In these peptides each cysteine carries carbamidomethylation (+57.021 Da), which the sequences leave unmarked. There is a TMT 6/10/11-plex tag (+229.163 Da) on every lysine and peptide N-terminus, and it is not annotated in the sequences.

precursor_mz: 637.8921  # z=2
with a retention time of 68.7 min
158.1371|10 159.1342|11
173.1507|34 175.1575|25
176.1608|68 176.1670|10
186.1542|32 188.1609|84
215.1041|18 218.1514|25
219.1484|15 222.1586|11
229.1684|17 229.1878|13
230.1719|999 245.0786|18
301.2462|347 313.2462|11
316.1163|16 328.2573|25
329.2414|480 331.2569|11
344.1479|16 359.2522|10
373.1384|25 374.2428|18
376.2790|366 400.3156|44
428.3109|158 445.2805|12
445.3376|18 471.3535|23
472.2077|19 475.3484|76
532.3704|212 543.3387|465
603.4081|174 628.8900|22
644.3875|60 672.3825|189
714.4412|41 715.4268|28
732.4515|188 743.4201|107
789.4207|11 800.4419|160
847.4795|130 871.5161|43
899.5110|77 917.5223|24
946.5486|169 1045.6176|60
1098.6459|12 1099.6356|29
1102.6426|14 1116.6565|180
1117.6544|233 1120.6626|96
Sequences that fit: {"VVDEAGVK": 0.99}
Modifications: only the fixed ones
Elemental formula: C51[13C]8H101N11[15N]2O17
Calculated monoisotopic mass: 1273.7647 Da
Error: +3.8 ppm
Matched intensity: 80%
Organism: Desulfitobacterium hafniense
Observed mass: 1273.770 Da
Order taken from the database: none
Peak identities: intact tag 230.1719 | b1 329.2414 | b3 543.3387 | y1 376.2790 | a1 301.2462 | y3 532.3704 | b4 672.3825 | y5 732.4515 | y4 603.4081 | y7 946.5486 | b6 800.4419 | b2 428.3109 | y6 847.4795 | b5 743.4201 | b7 899.5110 | y2 475.3484 | a4 644.3875 | a2 400.3156 | a7 871.5161 | y5-H2O 714.4412 | y5-NH3 715.4268 | internal DEAG 373.1384 | parent-H2O++ 628.8900 | internal DE 245.0786 | internal VD 215.1041 | internal VDE 344.1479 | internal DEA 316.1163 | y1-NH3 359.2522

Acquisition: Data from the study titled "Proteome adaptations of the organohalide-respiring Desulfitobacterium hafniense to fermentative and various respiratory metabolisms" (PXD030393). Sample organism: Desulfitobacterium hafniense DCB-2. Cell pellets sonicated, SDS-solubilised, FASP digestion with Lys-C/trypsin, TMT10plex labelling, pooled, OFF-Gel fractionation into 12 fractions; nano RP C18 LC on Orbitrap Fusion Lumos, top-speed DDA with HCD. Conditions of this sample: strain: DCB-2; material: cells; extract: OFF-Gel peptide fraction; fraction: 01. The protein sample was treated with trypsin for digestion. Tandem mass spectra were obtained on Orbitrap Fusion Lumos by means of HCD fragmentation.